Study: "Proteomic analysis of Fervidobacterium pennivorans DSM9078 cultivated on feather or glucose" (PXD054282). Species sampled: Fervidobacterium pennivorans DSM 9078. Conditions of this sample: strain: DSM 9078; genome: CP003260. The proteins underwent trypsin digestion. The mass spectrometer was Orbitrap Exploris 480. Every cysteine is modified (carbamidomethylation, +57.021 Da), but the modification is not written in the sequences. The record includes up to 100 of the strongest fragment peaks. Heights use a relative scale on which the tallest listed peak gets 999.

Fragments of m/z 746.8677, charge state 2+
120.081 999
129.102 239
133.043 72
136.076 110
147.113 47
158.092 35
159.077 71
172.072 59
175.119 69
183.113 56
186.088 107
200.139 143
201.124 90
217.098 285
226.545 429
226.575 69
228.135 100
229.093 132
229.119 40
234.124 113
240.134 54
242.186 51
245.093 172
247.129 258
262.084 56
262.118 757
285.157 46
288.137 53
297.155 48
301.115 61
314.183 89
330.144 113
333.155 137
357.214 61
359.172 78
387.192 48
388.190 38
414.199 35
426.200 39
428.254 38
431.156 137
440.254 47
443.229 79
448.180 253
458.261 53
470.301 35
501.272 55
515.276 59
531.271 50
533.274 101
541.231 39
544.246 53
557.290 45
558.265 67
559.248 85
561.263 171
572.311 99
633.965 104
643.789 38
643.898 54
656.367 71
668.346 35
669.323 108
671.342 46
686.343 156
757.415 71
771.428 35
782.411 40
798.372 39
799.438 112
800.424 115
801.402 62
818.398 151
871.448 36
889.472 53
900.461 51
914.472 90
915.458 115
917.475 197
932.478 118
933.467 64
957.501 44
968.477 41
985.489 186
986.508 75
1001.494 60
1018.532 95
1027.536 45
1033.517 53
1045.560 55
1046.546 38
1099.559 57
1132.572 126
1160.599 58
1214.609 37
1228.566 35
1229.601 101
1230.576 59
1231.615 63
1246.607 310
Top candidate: FNADIKEVTGGNID [0.99]
Cleavages seen: 9 of 13 | Species: Fervidobacterium pennivorans | Cleavage: one end was not made by the enzyme
Peak assignments: 247.129 [y2 +ID]; 932.478 [y9]; 1045.560 [y10 +I]; 1160.599 [y11 +D]; 1231.615 [y12 +A]; 262.118 [b2 +FN]; 333.155 [b3 +A]; 448.180 [b4 +D]; 561.263 [b5 +I]; 818.398 [b7 +KE]; 917.475 [b8 +V]; 1018.532 [b9 +T]; 1132.572 [b11 +GG]; 1246.607 [b12 +N]; 229.119 [y2-18]; 914.472 [y9-18]; 915.458 [y9-17]; 1027.536 [y10-18]; 1214.609 [y12-17]; 245.093 [b2-17]; 431.156 [b4-17]; 544.246 [b5-17]; 671.342 [b6-18]; 900.461 [b8-17]; 1001.494 [b9-17]; 558.265 [b11-17(2+)]; 1229.601 [b12-17]; 234.124 [a2]; 533.274 [a5]; 889.472 [a8]; 158.092 [internal NA-28]; 159.077 [internal TG]; 172.072 [internal GN]; 183.113 [internal VT-18]; 186.088 [internal NA]; 200.139 [internal NI-28]; 201.124 [internal VT]; 228.135 [internal NI]; 229.093 [internal GGN]; 242.186 [internal IK]; 285.157 [internal GNI]; 301.115 [internal NAD]; 330.144 [internal TGGN]; 357.214 [internal DIK]; 414.199 [internal NADI]; 458.261 [internal KEVT]; 470.301 [internal IKEV]; 120.081 [immonium F]